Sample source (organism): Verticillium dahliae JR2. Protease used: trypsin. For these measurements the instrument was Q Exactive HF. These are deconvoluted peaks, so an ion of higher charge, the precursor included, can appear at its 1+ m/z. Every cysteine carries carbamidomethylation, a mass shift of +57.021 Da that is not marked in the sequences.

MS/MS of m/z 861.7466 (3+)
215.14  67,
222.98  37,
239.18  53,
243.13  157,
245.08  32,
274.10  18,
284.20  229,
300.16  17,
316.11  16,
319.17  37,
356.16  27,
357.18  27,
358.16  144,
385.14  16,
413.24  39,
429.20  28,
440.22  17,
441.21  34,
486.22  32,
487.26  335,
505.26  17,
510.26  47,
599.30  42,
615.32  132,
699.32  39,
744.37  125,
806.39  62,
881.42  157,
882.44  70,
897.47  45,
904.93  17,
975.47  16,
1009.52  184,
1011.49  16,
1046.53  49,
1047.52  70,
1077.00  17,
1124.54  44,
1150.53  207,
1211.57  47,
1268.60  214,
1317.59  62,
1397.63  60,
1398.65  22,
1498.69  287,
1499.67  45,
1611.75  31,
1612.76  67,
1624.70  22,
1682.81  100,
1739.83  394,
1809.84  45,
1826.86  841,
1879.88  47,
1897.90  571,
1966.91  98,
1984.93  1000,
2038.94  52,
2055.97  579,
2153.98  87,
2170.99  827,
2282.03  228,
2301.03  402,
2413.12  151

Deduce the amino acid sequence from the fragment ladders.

The precursor, m/z 861.7466 with charge state 3+, has neutral mass 2582.218 Da.

The y ladder begins at 19.018 (water plus a proton) and is read from the C-terminus:
y? 319.17: +300.15 = a gap of unknown composition
y? 487.26: +168.09 = a gap that could be A + P
y? 615.32: +128.06 = Q
y? 744.37: +129.05 = E
y? 881.42: +137.05 = H
y? 1009.52: +128.10 = K
y? 1124.54: +115.02 = D
y? 1211.57: +87.03 = S
y? 1268.60: +57.03 = G
y? 1397.63: +129.03 = E
y? 1498.69: +101.06 = T
y? 1682.81: +184.12 = a gap that could be A + L/I
y? 1739.83: +57.02 = G
y? 1826.86: +87.03 = S
y? 1897.90: +71.04 = A
y? 1984.93: +87.03 = S
y? 2055.97: +71.04 = A
y? 2170.99: +115.02 = D
y? 2413.12: +242.13 = a gap that could be E + L/I, or K + N
Gap from the last y ion to MH+: 170.11 = a gap that could be A + V, or G + L/I

The b-ion series, read from the N-terminus, with a start of 1.007 (one proton):
b? 284.20: +283.19 = a gap of unknown composition
b? 413.24: +129.04 = E
b? 599.30: +186.06 = a gap that could be W, or A + D, or E + G

Given the precursor mass, the b ion at 284.20 and the y ion at 2413.12 break bonds that are 113.09 apart: L/I

Result: {170.11}LEDASASG{184.12}TEGSDKHEQ{168.09}{300.15}, incomplete where a mass is shown. L is written for L/I.

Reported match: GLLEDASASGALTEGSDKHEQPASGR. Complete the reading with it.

170.11 = GL (calculated 170.106)
184.12 = AL (calculated 184.121)
168.09 = PA (calculated 168.090)
300.15 = SGR (calculated 300.155)
The peptide's calculated mass is 2582.221 Da.

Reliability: secure, 99%
Fragment assignments:
* 215.14 = internal-LT
* 243.13 = internal-LE
* 245.08 = internal-ED
* 274.10 = internal-DAS
* 284.20 = b3
* 316.11 = internal-EDA
* 319.17 = y3
* 358.16 = internal-LED
* 413.24 = b4
* 429.20 = internal-LEDA
* 441.21 = y8²⁺
* 487.26 = y5
* 505.26 = y9²⁺
* 510.26 = b5-H2O
* 599.30 = b6
* 615.32 = y6
* 699.32 = y13²⁺
* 744.37 = y7
* 806.39 = y15²⁺
* 881.42 = y8
* 904.93 = y18-H2O²⁺
* 1009.52 = y9
* 1077.00 = y22-H2O²⁺
* 1124.54 = y10
* 1150.53 = y23²⁺
* 1211.57 = y11
* 1268.60 = y12
* 1397.63 = y13
* 1498.69 = y14
* 1611.75 = y15
* 1682.81 = y16
* 1739.83 = y17
* 1809.84 = y18-NH3
* 1826.86 = y18
* 1879.88 = y19-H2O
* 1897.90 = y19
* 1966.91 = y20-H2O
* 1984.93 = y20
* 2038.94 = y21-NH3
* 2055.97 = y21
* 2153.98 = y22-NH3
* 2170.99 = y22
* 2282.03 = y23-H2O
* 2413.12 = y24